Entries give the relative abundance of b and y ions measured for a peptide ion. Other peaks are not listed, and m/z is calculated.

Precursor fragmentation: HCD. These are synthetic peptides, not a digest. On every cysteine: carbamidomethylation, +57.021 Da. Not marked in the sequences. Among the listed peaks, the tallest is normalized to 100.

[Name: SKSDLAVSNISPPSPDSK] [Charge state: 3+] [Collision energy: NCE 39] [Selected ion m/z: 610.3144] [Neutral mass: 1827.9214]
M/Z          intensity    Ion
147.1128     10           y1
216.1343     15           b2
234.1448     36           y2
303.1663     3            b3
315.6583     4            y6++
349.1718     5            y3
351.1951     2            b7++
364.1847     15           y7++
418.1932     6            b4
446.2245     56           y4
451.7325     1            b9++
531.2773     8            b5
533.2566     14           y5
602.3144     27           b6
630.3093     47           y6
701.3828     16           b7
727.3621     100          y7
788.4149     4            b8
814.3941     25           y8
902.4578     17           b9

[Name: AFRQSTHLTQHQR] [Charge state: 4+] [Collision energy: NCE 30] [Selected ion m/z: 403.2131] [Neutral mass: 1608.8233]
M/Z          intensity    Ion
175.1190     46           y1
219.1128     5            b2
220.6219     30           y3++
303.1775     100          y2
307.1667     25           y7+++
335.1750     29           y5++
340.8493     3            y8+++
348.1858     3            b9+++
369.8600     4            y9+++
375.2139     16           b3
391.7170     37           y6++
414.7092     35           b7++
440.2365     67           y3
460.2465     38           y7++
464.5799     10           y11+++
471.2512     22           b8++
479.2445     5            b12+++
503.2725     14           b4
510.7703     8            y8++
513.6027     30           y12+++
521.7751     19           b9++
554.2863     6            y9++
568.2950     32           y4
585.8044     15           b10++
590.3045     17           b5
669.3427     80           y5
691.3522     37           b6
782.4268     31           y6
828.4111     12           b7

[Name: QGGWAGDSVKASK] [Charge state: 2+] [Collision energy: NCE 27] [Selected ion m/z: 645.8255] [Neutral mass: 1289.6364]
M/Z          intensity    Ion
147.1128     30           y1
186.0873     22           b2
234.1448     26           y2
243.1088     18           b3
305.1819     25           y3
433.2769     13           y4
500.2252     11           b5
553.2855     16           y11++
572.7727     14           b12++
581.7962     17           y12++
619.3774     21           y6
791.4258     100          y8
862.4629     73           y9
1048.5422    15           y10
1105.5636    21           y11
1144.5382    11           b12

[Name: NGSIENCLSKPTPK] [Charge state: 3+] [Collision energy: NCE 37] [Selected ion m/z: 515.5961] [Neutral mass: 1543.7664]
M/Z          intensity    Ion
147.1128     20           y1
172.0717     38           b2
244.1656     100          y2
259.1037     12           b3
345.2133     9            y3
385.7422     3            y7++
442.2660     56           y4
465.7575     21           y8++
501.2303     2            b5
522.7789     34           y9++
570.3610     22           y5
587.3002     48           y10++
643.8423     19           y11++
657.3930     77           y6
687.3583     9            y12++
715.8690     3            y13++
770.4771     45           y7
930.5077     26           y8
1044.5507    22           y9
1173.5933    13           y10

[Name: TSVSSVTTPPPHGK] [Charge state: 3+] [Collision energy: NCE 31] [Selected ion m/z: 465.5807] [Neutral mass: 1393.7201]
M/Z          intensity    Ion
147.1128     5            y1
189.0870     18           b2
204.1343     6            y2
268.1530     6            y5++
288.1554     4            b3
316.6794     43           y6++
341.1932     9            y3
367.2032     3            y7++
375.1874     6            b4
438.2459     19           y4
462.2195     3            b5
535.2987     60           y5
561.2878     2            b6
624.8146     1            b13++
632.3515     100          y6
733.3992     13           y7
834.4468     10           y8
933.5153     1            y9
1020.5472    1            y10

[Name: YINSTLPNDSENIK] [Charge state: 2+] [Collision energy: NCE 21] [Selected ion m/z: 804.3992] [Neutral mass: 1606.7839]
M/Z          intensity    Ion
147.1128     3            y1
260.1969     1            y2
277.1547     10           b2
374.2398     1            y3
391.1976     10           b3
458.7222     1            y8++
478.2296     4            b4
503.2824     1            y4
515.2642     1            y9++
565.7880     1            y10++
579.2773     10           b5
590.3144     3            y5
609.3041     1            y11++
666.3255     14           y12++
692.3614     18           b6
705.3414     1            y6
722.8676     2            y13++
789.4141     1            b7
819.3843     2            y7
903.4570     1            b8
916.4371     100          y8
1018.4840    1            b9
1029.5211    24           y9
1105.5160    1            b10
1130.5688    9            y10
1217.6008    8            y11
1234.5586    1            b11
1331.6438    14           y12
1348.6016    1            b12
1461.6857    2            b13

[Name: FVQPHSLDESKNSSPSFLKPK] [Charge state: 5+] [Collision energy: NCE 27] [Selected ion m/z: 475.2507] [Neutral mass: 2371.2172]
M/Z          intensity    Ion
147.1128     4            y1
243.1759     2            y4++
244.1656     26           y2
247.1441     26           b2
316.7101     8            y5++
372.2605     14           y3
408.7525     34           y7++
440.5821     9            y12+++
452.2686     3            y8++
472.2554     3            b4
483.5963     5            y13+++
485.3446     27           y4
552.8060     8            y10++
588.6440     4            y16+++
632.4130     27           y5
634.3303     20           y17+++
660.3695     4            y12++
666.6812     100          y18+++
719.4450     17           y6
724.8908     3            y13++
782.4043     6            y14++
816.4978     24           y7
838.9464     3            y15++
882.4623     12           y16++
903.5298     3            y8

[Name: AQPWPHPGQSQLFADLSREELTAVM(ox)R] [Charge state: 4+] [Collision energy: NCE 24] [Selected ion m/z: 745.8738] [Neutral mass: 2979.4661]
M/Z          intensity    Ion
175.1190     1            y1
200.1030     34           b2
297.1557     1            b3
297.1574     1            y5++
593.3076     1            y5
604.3086     1            y10++
660.8506     3            y11++
661.3386     3            y17+++
664.3307     1            b12++
706.3916     1            y6
718.3641     7            y12++
737.8649     3            b13++
753.8827     5            y13++
755.3828     7            y20+++
801.0692     1            y21+++
827.4169     8            y14++
833.4200     27           y22+++
883.9589     3            y15++
895.4465     4            y23+++
927.7974     100          y24+++
991.5042     1            y17++
1132.5706    8            y20++
1249.6265    4            y22++

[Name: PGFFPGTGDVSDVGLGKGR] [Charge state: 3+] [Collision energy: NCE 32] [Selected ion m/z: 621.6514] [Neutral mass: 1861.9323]
M/Z          intensity    Ion
155.0815     31           b2
175.1190     4            y1
232.1404     4            y2
265.6741     2            y5++
294.1848     7            y6++
302.1499     47           b3
343.7190     8            y7++
360.2354     3            y3
401.2325     2            y8++
417.2568     19           y4
444.7485     5            y9++
449.2183     17           b4
530.3409     7            y5
546.2711     4            b5
580.3069     4            y12++
587.3624     37           y6
630.8307     6            y13++
659.3415     8            y14++
686.4308     17           y7
707.8679     100          y15++
761.3617     2            b8
781.4021     18           y16++
801.4577     10           y8
876.3887     12           b9
883.4470     4            y18++
888.4897     23           y9
975.4570     2            b10
987.5582     8            y10
1102.5851    2            y11
1159.6066    4            y12
1177.5160    7            b12
1260.6543    2            y13
1317.6757    3            y14
1414.7285    2            y15

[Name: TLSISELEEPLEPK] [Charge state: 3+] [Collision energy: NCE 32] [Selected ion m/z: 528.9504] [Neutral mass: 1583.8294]
M/Z          intensity    Ion
147.1128     24           y1
187.1077     22           y3++
215.1390     44           b2
244.1656     88           y2
292.1761     51           y5++
302.1711     4            b3
373.2082     10           y3
421.2187     3            y7++
486.2922     8            y4
502.2871     3            b5
583.3450     100          y5
631.3297     12           b6
712.3876     26           y6
744.4138     14           b7
841.4302     28           y7
873.4564     10           b8
954.5142     7            y8
1002.4990    5            b9

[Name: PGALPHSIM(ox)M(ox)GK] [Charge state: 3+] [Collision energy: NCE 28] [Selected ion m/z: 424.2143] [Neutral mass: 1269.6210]
M/Z          intensity    Ion
147.1128     17           y1
155.0815     26           b2
204.1343     8            y2
226.1186     19           b3
287.1608     70           b6++
330.6768     26           b7++
339.2027     29           b4
351.1697     6            y3
387.2189     7            b8++
436.2554     53           b5
460.7366     8            b9++
466.7201     90           y8++
498.2051     17           y4
523.2621     17           y9++
534.2543     7            b10++
558.7806     14           y10++
573.3143     6            b6
587.2914     100          y11++
611.2891     14           y5
698.3212     46           y6
835.3801     11           y7
932.4329     11           y8

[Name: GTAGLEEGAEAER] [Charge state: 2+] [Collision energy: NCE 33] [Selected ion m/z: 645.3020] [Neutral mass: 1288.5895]
M/Z          intensity    Ion
159.0764     12           b2
175.1190     35           y1
287.1350     26           b4
375.1987     17           y3
400.2191     11           b5
504.2412     19           y4
632.2998     66           y6
761.3424     74           y7
890.3850     100          y8
1003.4691    21           y9
1060.4906    43           y10
1131.5277    15           y11

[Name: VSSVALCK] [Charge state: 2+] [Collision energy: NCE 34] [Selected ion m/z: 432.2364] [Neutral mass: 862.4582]
M/Z          intensity    Ion
147.1128     42           y1
187.1077     35           b2
274.1397     8            b3
307.1435     100          y2
420.2275     37           y3
491.2646     59           y4
590.3331     19           y5
677.3651     39           y6
764.3971     53           y7

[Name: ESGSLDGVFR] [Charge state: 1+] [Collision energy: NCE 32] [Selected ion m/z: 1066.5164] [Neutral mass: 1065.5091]
M/Z          intensity    Ion
175.1190     18           y1
322.1874     4            y2
361.1354     3            b4
478.2773     100          y4
646.2679     2            b7
745.3363     2            b8
850.4418     2            y8
937.4738     11           y9